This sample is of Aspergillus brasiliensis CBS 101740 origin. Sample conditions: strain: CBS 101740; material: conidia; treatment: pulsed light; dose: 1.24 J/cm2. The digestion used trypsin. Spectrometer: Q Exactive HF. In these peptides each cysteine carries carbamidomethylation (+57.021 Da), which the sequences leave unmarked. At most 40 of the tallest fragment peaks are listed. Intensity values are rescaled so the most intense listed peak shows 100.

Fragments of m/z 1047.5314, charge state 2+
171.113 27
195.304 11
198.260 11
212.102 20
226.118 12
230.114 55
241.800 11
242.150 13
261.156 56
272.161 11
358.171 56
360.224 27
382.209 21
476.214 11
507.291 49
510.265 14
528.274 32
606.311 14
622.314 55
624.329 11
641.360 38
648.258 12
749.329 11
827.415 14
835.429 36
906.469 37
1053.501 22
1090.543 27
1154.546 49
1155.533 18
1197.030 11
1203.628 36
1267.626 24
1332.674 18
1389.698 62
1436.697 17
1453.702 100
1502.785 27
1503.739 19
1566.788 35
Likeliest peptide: AVTQQLGELTM(ox)ANVDFVNK 99%
PTMs: oxidation on M11 | Calculated mass: 2093.0463 Da | Precursor mass error: +0.9 ppm | Share of listed intensity explained: 88% | Bonds covered: 13 of 18 | Protein: linoleate 8R-lipoxygenase (ASPBRDRAFT_127895, A0A1L9UH05) | Residues: 817-835 | Organism: Aspergillus brasiliensis | Precursor neutral mass: 2093.048 Da | Order not shown by the fragments: A1-V2, G7-E8, N13-V14, N18-K19
Peak labels:
171.113 → b2
212.102 → int(TQ-H2O)
230.114 → int(TQ)
242.150 → int(QL)
261.156 → y2
272.161 → b3
358.171 → int(TQQ)
360.224 → y3
382.209 → b4-H2O
476.214 → int(NVDF)
507.291 → y4
510.265 → b5-H2O
528.274 → b5
622.314 → y5
624.329 → b6-NH3
641.360 → b6
827.415 → b8
835.429 → y7
906.469 → y8
1053.501 → y9
1090.543 → y10-CH4SO
1154.546 → y10
1203.628 → y11-CH4SO
1267.626 → y11
1332.674 → y12-CH4SO
1389.698 → y13-CH4SO
1436.697 → y13-NH3
1453.702 → y13
1502.785 → y14-CH4SO
1566.788 → y14